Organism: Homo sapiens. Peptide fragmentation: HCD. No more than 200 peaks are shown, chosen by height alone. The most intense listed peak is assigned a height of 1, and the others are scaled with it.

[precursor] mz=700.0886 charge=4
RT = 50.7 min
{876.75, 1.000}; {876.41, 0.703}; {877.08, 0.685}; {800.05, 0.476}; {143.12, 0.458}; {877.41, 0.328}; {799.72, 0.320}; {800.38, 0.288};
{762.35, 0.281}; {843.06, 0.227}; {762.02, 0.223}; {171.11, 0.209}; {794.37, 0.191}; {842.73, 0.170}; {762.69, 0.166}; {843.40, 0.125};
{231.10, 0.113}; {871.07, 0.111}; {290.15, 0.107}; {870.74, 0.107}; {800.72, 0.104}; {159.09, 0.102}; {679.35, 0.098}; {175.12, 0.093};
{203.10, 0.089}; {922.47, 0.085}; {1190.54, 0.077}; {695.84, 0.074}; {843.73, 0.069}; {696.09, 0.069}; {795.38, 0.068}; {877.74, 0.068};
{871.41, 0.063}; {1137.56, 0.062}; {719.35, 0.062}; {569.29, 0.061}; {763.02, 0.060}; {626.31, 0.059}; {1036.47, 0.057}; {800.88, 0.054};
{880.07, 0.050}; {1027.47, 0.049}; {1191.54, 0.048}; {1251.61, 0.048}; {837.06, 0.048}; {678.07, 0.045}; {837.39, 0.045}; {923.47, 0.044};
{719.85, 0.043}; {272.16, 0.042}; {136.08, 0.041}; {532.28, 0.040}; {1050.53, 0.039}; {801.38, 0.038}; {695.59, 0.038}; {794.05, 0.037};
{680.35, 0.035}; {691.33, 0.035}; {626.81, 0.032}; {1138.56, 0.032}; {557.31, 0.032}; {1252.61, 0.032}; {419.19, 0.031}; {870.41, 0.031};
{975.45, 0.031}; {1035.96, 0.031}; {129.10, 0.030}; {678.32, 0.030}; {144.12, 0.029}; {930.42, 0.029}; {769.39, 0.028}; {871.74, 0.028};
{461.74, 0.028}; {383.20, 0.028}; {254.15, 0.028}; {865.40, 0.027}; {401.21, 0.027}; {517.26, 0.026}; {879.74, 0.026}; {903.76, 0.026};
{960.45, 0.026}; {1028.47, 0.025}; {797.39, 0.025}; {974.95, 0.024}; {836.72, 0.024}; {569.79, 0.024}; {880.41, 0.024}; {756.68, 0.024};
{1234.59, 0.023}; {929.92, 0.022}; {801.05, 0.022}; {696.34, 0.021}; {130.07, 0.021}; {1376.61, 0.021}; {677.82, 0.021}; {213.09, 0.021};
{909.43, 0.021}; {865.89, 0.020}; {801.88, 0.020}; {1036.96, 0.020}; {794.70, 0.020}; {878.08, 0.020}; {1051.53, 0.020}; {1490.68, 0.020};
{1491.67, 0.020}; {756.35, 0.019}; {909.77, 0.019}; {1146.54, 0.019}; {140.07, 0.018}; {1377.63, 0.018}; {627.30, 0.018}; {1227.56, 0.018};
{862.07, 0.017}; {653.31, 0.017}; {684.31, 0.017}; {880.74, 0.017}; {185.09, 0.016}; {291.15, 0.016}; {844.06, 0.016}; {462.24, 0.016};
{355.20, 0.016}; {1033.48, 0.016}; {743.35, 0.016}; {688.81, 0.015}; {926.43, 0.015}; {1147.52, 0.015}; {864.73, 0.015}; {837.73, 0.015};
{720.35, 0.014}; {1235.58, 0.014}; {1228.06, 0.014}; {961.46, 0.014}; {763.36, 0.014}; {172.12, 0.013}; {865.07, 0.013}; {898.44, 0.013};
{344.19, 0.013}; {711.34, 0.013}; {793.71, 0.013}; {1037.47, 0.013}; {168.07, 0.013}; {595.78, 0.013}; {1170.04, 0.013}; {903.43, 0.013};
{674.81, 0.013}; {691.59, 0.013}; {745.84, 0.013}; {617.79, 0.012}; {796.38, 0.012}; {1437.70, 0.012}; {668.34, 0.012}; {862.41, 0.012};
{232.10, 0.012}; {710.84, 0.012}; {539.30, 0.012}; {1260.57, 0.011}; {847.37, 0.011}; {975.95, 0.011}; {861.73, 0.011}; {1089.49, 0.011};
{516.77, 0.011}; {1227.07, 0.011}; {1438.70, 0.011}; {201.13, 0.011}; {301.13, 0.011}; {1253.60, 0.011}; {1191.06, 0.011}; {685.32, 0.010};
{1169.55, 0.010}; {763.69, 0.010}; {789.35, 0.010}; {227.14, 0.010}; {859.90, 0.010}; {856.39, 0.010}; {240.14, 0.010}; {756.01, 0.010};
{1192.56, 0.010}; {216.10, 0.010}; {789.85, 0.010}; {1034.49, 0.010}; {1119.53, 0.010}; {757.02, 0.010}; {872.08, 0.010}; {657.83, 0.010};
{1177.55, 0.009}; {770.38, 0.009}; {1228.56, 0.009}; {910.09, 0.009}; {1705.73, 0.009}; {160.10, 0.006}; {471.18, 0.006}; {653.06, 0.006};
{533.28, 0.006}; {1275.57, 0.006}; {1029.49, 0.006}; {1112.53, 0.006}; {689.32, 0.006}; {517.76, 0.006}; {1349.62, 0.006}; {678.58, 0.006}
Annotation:
m/z 175.12: y1
m/z 290.15: y2
m/z 419.19: y3
m/z 532.28: y4
m/z 679.35: y5
m/z 794.37: y6
m/z 922.47: y7
m/z 461.74: y7^2+
m/z 1050.53: y8
m/z 1137.56: y9
m/z 569.29: y9^2+
m/z 1251.61: y10
m/z 626.31: y10^2+
m/z 1437.70: y11
m/z 719.35: y11^2+
m/z 865.40: y13^2+
m/z 929.92: y14^2+
m/z 1035.96: y16^2+
m/z 762.02: y18^3+
m/z 799.72: y19^3+
m/z 842.73: y20^3+
m/z 876.41: y21^3+
m/z 909.43: y22^3+
m/z 171.11: b2
m/z 272.16: b3
m/z 401.21: b4
m/z 793.71: b20^3+
m/z 516.77: y8-H2O^2+
m/z 517.26: y8-NH3^2+
m/z 1234.59: y10-NH3
m/z 617.79: y10-NH3^2+
m/z 710.84: y11-NH3^2+
m/z 856.39: y13-H2O^2+
m/z 254.15: b3-H2O
m/z 383.20: b4-H2O
m/z 143.12: a2
m/z 695.59: prec-H2O^4+
m/z 695.84: prec-NH3^4+
m/z 185.09: PD-CO internal
m/z 201.13: VT internal
m/z 203.10: TE-CO internal
m/z 213.09: PD internal
m/z 216.10: SQ internal
m/z 231.10: TE internal
m/z 301.13: WN internal
m/z 344.19: TEL internal
m/z 471.18: PDEE internal
m/z 136.08: immonium Y
m/z 159.09: immonium W
m/z 144.12: a2 isotope
m/z 160.10: immonium W isotope
m/z 172.12: b2 isotope
m/z 232.10: TE internal isotope
m/z 291.15: y2 isotope
m/z 462.24: y7^2+ isotope
m/z 517.76: y8-NH3^2+ isotope
m/z 533.28: y4 isotope
m/z 569.79: y9^2+ isotope
m/z 626.81: y10^2+ isotope
m/z 680.35: y5 isotope
m/z 696.09: prec-NH3^4+ isotope
m/z 696.34: prec-NH3^4+ 2nd isotope
m/z 711.34: y11-NH3^2+ isotope
m/z 719.85: y11^2+ isotope
m/z 720.35: y11^2+ 2nd isotope
m/z 762.35: y18^3+ isotope
m/z 762.69: y18^3+ 2nd isotope
m/z 763.02: y18^3+ 3rd isotope
m/z 795.38: y6 isotope
m/z 796.38: y6 2nd isotope
m/z 800.05: y19^3+ isotope
m/z 800.38: y19^3+ 2nd isotope
m/z 800.72: y19^3+ 3rd isotope
m/z 843.06: y20^3+ isotope
m/z 843.40: y20^3+ 2nd isotope
m/z 843.73: y20^3+ 3rd isotope
m/z 876.75: y21^3+ isotope
m/z 877.08: y21^3+ 2nd isotope
m/z 877.41: y21^3+ 3rd isotope
m/z 909.77: y22^3+ isotope
m/z 923.47: y7 isotope
m/z 930.42: y14^2+ isotope
m/z 1036.47: y16^2+ isotope
m/z 1036.96: y16^2+ 2nd isotope
m/z 1037.47: y16^2+ 3rd isotope
m/z 1051.53: y8 isotope
m/z 1138.56: y9 isotope
m/z 1235.58: y10-NH3 isotope
m/z 1252.61: y10 isotope
m/z 1438.70: y11 isotope
Call: AVTELGRPDEEYWNSQKDFLEDR [0.99]
PTMs: none | Elemental formula: C122H181N33O43 | Calculated mass: 2796.2991 Da | Mass error: +9.4 ppm | Order not shown by the fragments: G6-R7, P8-D9, E11-Y12